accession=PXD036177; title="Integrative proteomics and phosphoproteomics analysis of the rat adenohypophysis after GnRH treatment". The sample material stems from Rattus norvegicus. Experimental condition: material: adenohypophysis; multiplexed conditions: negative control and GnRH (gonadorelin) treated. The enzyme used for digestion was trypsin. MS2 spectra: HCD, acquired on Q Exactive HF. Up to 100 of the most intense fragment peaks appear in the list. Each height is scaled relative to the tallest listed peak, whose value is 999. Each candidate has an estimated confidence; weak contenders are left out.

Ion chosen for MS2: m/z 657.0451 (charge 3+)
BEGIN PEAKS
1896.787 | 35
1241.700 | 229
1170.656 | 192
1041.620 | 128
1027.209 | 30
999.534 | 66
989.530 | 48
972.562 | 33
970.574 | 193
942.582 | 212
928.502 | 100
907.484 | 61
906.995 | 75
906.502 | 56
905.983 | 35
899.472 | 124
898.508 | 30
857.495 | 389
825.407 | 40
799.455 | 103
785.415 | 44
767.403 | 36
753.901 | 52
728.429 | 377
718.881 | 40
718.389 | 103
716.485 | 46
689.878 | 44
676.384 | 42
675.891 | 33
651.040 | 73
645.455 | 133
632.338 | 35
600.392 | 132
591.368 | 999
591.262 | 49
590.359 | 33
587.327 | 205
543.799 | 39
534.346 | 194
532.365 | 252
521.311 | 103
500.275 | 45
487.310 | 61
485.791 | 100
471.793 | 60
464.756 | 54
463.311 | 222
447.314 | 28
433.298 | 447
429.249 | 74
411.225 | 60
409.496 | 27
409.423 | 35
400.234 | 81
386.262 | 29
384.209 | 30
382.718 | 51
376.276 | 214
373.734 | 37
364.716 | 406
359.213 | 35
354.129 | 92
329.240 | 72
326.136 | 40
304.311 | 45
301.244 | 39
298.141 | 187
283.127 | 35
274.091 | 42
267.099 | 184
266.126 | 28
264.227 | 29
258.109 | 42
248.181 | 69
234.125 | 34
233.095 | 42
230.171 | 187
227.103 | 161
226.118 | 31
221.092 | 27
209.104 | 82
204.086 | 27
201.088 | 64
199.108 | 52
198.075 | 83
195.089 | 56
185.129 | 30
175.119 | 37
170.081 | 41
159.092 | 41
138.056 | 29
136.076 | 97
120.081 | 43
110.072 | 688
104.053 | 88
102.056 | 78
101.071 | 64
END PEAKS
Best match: [TMT6plex]-VGTLEQLAEAHGASK[TMT6plex] - near certain
Modified residues: a TMT 6/10/11-plex tag on the N-terminus and a TMT 6/10/11-plex tag on K15
Molecular formula: C80[13C]8H147N21[15N]2O27
Monoisotopic mass: 1968.1046 Da
Intensity explained: 59%
Bonds covered: 13 of 14
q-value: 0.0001
Taxon: Rattus norvegicus
Observed mass: 1968.113 Da
Matched peaks: 101.071 = imm. Q, 102.056 = imm. E, 110.072 = imm. H, 185.129 = internal LA, 195.089 = internal HG, 201.088 = internal AE, 209.104 = internal AH, 230.171 = whole tag, 258.109 = internal EQ, 266.126 = internal AHG, 301.244 = a1, 329.240 = b1, 364.716 = y5^2, 376.276 = y1, 386.262 = b2, 400.234 = y6^2, 463.311 = y2, 464.756 = y7^2, 487.310 = b3, 500.275 = y8^2, 534.346 = y3, 591.368 = y4, 600.392 = b4, 651.040 = prec-H2O^3, 689.878 = b11^2, 718.389 = b12^2, 728.429 = y5, 753.901 = b13^2, 799.455 = y6, 857.495 = b6, 928.502 = y7, 942.582 = a7, 970.574 = b7, 999.534 = y8, 1041.620 = b8, 1170.656 = b9, 1241.700 = b10